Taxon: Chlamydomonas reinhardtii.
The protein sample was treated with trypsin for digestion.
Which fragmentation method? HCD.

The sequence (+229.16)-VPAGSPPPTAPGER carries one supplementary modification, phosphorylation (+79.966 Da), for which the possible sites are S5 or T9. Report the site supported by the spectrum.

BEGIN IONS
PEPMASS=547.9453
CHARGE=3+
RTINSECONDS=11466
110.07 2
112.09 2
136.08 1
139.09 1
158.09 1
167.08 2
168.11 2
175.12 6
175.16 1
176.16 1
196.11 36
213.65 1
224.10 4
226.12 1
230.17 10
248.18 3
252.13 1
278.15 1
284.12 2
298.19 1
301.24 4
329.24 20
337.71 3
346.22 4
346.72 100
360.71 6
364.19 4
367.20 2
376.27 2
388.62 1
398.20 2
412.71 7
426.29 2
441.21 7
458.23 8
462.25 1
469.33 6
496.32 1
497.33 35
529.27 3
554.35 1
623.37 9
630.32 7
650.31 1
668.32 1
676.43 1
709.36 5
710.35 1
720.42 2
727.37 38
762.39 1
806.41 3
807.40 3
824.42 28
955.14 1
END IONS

The site that agrees with y6 at 630.32, y7 at 727.37 and y8 at 824.42 is S5 and not T9. The modification is assigned to S5: (+229.16)-VPAGS(+79.97)PPPTAPGER.

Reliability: 99%
Peaks accounted for: R-NH3 immonium 112.09 | y1-NH3 158.09 | y1 175.12 | PAG internal 226.12 | tag ion 230.17 | PGE internal 284.12 | a1 301.24 | b1 329.24 | y7^2 364.19 | PPTA internal 367.20 | y8^2 412.71 | b2 426.29 | y4-NH3 441.21 | y4 458.23 | a3 469.33 | b3 497.33 | y5 529.27 | b4 554.35 | b5-H3PO4 623.37 | y6 630.32 | y7-H2O 709.36 | y7-NH3 710.35 | b6-H3PO4 720.42 | y7 727.37 | y8-H2O 806.41 | y8-NH3 807.40 | y8 824.42